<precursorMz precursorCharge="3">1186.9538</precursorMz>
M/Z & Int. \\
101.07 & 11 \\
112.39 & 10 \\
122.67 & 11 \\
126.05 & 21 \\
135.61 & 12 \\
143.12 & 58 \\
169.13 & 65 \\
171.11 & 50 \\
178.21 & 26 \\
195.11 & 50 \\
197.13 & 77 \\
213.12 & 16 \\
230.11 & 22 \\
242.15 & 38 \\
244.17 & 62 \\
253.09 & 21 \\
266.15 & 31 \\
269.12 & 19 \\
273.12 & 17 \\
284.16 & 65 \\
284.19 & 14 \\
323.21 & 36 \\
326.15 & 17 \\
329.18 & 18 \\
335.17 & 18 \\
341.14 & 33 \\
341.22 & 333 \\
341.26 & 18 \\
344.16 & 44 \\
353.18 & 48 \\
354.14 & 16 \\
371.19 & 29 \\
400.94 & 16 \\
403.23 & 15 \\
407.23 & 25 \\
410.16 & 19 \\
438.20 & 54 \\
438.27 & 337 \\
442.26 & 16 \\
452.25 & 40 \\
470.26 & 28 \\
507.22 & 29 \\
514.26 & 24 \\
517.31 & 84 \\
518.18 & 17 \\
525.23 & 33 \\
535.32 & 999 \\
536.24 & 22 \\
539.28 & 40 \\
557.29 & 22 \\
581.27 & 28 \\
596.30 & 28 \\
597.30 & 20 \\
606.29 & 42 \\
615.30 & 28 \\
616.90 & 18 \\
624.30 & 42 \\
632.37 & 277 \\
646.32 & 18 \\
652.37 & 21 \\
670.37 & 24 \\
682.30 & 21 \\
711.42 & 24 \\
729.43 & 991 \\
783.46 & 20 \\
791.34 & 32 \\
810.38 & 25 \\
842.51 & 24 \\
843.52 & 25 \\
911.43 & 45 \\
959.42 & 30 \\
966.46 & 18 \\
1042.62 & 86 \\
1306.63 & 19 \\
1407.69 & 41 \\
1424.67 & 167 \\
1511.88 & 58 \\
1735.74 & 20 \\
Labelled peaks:
244.17,y2 +PK
341.22,y3 +P
438.27,y4 +P
535.32,y5 +P
632.37,y6 +P
729.43,y7 +P
842.51,y8 +I
1042.62,y10 +SL
1511.88,y15
171.11,b2 +AV
242.15,b3 +A
329.18,b4 +S
514.26,b6 +GQ
615.30,b7 +T
1424.67,b15
323.21,y3-H2O
597.30,b7-H2O
646.32,b14-H2O²⁺
143.12,a2
169.13,VP-CO internal
195.11,PP internal
197.13,VP internal
230.11,QT internal
253.09,HD internal
266.15,SVP-H2O internal
273.12,SGQ internal
284.16,SVP internal
341.14,PQD internal
344.16,ASGQ internal
371.19,PVSS internal
438.20,DPPQ internal
470.26,PVSSV internal
525.23,PPQDS internal
557.29,PVSSVS internal
624.30,PPQDSV internal
101.07,imm Q
843.52,y8 iso1
Proposed peptide: AVASGQTQTGAVTHDPPQDSVPVSSVSLIPPPPPPK, probability 90%
Theoretical neutral mass: 3557.8366 Da
Precursor error: +0.8 ppm
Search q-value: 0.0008
Measured neutral mass: 3557.840 Da
Stretches of unproven order: A1-V2, G5-Q6, Q8-D15, P16-V21, P22-V26, S27-L28, P35-K36

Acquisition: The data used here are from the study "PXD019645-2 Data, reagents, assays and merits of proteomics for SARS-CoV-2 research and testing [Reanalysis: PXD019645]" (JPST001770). The digest was prepared with trypsin. The mass spectrometer was Orbitrap Fusion Lumos.